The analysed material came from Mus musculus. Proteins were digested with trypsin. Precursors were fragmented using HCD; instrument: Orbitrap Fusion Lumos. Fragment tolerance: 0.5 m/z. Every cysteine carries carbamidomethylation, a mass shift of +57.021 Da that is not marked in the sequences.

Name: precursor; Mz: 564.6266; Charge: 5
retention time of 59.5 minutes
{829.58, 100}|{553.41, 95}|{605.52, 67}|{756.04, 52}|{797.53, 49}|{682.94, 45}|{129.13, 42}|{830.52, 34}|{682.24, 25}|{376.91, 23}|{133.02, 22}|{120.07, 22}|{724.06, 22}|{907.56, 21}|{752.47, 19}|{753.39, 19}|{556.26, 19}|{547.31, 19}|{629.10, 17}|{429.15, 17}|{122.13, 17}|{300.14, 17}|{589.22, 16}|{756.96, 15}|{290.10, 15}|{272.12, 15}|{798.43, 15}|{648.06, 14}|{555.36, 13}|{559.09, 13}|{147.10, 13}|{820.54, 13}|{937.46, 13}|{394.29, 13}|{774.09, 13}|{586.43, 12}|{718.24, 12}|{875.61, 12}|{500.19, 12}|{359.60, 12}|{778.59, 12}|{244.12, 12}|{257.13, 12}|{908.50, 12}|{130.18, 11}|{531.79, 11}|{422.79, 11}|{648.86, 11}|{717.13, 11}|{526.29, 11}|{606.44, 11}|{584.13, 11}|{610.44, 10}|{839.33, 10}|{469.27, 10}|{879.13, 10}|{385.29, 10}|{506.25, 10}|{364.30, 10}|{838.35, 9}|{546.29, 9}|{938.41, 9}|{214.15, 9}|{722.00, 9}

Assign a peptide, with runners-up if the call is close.
ECPSDECGAGVFM[Oxidation]GSHFDRHYCGK 0.99

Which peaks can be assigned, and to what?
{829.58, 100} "y13(2+)"|{553.41, 95} "y13(3+)"|{605.52, 67} "y15(3+)"|{756.04, 52} "y12(2+)"|{797.53, 49} "unassigned"|{682.94, 45} "unassigned"|{129.13, 42} "y1-H2O"|{830.52, 34} "unassigned"|{682.24, 25} "unassigned"|{376.91, 23} "unassigned"|{133.02, 22} "unassigned"|{120.07, 22} "immonium F"|{724.06, 22} "unassigned"|{907.56, 21} "y15(2+)"|{752.47, 19} "unassigned"|{753.39, 19} "unassigned"|{556.26, 19} "unassigned"|{547.31, 19} "unassigned"|{629.10, 17} "unassigned"|{429.15, 17} "unassigned"|{122.13, 17} "unassigned"|{300.14, 17} "unassigned"|{589.22, 16} "b5"|{756.96, 15} "unassigned"|{290.10, 15} "b2"|{272.12, 15} "b2-H2O"|{798.43, 15} "unassigned"|{648.06, 14} "unassigned"|{555.36, 13} "unassigned"|{559.09, 13} "unassigned"|{147.10, 13} "y1"|{820.54, 13} "y6 or y13-H2O(2+)"|{937.46, 13} "unassigned"|{394.29, 13} "unassigned"|{774.09, 13} "unassigned"|{586.43, 12} "unassigned"|{718.24, 12} "b6"|{875.61, 12} "unassigned"|{500.19, 12} "unassigned"|{359.60, 12} "unassigned"|{778.59, 12} "unassigned"|{244.12, 12} "unassigned"|{257.13, 12} "unassigned"|{908.50, 12} "unassigned"|{130.18, 11} "unassigned"|{531.79, 11} "unassigned"|{422.79, 11} "unassigned"|{648.86, 11} "unassigned"|{717.13, 11} "unassigned"|{526.29, 11} "unassigned"|{606.44, 11} "unassigned"|{584.13, 11} "unassigned"|{610.44, 10} "y9(2+)"|{839.33, 10} "unassigned"|{469.27, 10} "unassigned"|{879.13, 10} "y14(2+)"|{385.29, 10} "unassigned"|{506.25, 10} "unassigned"|{364.30, 10} "y3"|{838.35, 9} "unassigned"|{546.29, 9} "unassigned"|{938.41, 9} "unassigned"|{214.15, 9} "unassigned"|{722.00, 9} "unassigned"